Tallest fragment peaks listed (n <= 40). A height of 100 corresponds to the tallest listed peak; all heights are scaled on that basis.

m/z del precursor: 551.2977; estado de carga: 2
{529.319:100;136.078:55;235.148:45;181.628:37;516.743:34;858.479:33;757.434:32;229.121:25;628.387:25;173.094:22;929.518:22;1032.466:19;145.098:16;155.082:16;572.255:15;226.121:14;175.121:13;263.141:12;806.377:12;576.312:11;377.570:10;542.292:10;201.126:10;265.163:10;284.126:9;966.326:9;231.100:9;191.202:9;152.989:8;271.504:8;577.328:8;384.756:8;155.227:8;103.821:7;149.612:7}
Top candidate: ATATEVPSAVR (confidence 99%)
Mods: none; Calculated mass: 1100.5826 Da; Precursor mass error: -1.6 ppm; Intensity explained: 50%; Backbone bonds with an ion: 6 of 10; Order not shown by the fragments: A1-T2, P7-V10
Peak assignments: 175.121 -> y1 +R | 529.319 -> y5 | 265.163 -> y5^2 | 628.387 -> y6 +V | 757.434 -> y7 +E | 858.479 -> y8 +T | 929.518 -> y9 +A | 173.094 -> b2 +AT | 155.082 -> b2-H2O | 226.121 -> b3-H2O | 145.098 -> a2 | 201.126 -> internal EV-CO | 229.121 -> internal EV | 231.100 -> internal TE

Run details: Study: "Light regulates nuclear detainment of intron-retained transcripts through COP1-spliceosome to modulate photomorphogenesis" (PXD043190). In terms of species, the sample is from Arabidopsis thaliana. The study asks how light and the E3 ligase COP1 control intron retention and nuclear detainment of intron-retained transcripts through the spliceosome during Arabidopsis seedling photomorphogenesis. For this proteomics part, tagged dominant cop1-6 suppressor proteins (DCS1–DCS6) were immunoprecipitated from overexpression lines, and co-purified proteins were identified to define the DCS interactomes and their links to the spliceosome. Experimental condition: genotype: DCS2 overexpression (YFP tag); treatment: immunoprecipitation bait DCS2 (YFP tag). Protease: trypsin. Instrument used: Orbitrap Fusion. Fragmentation used: HCD.